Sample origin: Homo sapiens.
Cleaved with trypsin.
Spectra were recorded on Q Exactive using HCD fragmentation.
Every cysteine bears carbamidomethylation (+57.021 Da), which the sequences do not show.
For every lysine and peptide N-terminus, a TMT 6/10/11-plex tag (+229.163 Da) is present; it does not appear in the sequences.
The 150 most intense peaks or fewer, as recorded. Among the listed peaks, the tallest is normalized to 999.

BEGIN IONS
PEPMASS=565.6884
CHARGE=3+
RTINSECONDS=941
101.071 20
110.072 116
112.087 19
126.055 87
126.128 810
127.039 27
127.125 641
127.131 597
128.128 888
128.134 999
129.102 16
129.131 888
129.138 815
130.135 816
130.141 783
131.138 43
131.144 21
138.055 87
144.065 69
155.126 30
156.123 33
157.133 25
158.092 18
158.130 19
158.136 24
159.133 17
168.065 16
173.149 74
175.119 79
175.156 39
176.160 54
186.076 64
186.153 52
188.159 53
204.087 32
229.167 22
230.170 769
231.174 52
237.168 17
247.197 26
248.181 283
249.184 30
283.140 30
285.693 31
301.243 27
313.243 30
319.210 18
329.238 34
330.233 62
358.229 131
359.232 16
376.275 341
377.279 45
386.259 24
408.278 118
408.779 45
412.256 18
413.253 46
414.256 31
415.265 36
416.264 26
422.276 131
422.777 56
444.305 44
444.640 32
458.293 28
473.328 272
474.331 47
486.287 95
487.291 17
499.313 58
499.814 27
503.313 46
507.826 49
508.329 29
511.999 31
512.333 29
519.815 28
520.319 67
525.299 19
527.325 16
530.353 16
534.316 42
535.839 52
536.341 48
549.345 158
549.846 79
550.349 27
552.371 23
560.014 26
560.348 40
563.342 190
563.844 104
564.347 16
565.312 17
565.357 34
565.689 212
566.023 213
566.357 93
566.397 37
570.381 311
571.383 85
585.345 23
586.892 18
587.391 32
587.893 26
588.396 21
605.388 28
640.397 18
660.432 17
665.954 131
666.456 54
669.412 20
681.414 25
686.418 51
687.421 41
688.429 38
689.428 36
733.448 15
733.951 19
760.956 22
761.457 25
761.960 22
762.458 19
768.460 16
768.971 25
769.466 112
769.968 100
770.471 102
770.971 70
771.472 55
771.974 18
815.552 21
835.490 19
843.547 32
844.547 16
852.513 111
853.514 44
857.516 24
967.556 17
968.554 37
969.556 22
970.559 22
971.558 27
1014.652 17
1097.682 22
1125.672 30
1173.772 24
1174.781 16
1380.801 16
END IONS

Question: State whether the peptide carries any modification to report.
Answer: No.

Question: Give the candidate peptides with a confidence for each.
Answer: QQKPGQPPK (very strong)

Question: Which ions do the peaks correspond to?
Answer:
376.275: y1
473.328: y2
237.168: y2^2
570.381: y3
285.693: y3^2
852.513: y6
605.388: y7^2
669.412: y8^2
358.229: b1
486.287: b2
843.547: b3
422.276: b3^2
499.313: b5^2
1125.672: b6
563.342: b6^2
552.371: y3-18
681.414: y4-17
835.490: y6-17
330.233: a1
458.293: a2
815.552: a3
1097.682: a6
560.014: p-17^3
565.689: p^3
283.140: internal PGQ
640.397: internal QKPG
101.071: imm Q
230.170: cleaved tag
126.128: tag reporter
127.125: tag reporter
127.131: tag reporter
128.128: tag reporter
128.134: tag reporter
129.131: tag reporter
129.138: tag reporter
130.135: tag reporter
130.141: tag reporter
131.138: tag reporter
131.144: tag reporter
231.174: cleaved tag isotope
359.232: b1 isotope
377.279: y1 isotope
422.777: b3^2 isotope
474.331: y2 isotope
487.291: b2 isotope
499.814: b5^2 isotope
560.348: p-17^3 isotope
563.844: b6^2 isotope
564.347: b6^2 2nd isotope
566.023: p^3 isotope
566.357: p^3 2nd isotope
571.383: y3 isotope
844.547: b3 isotope
853.514: y6 isotope

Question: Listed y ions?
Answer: y1, y2, y3, y6, y7 and y8.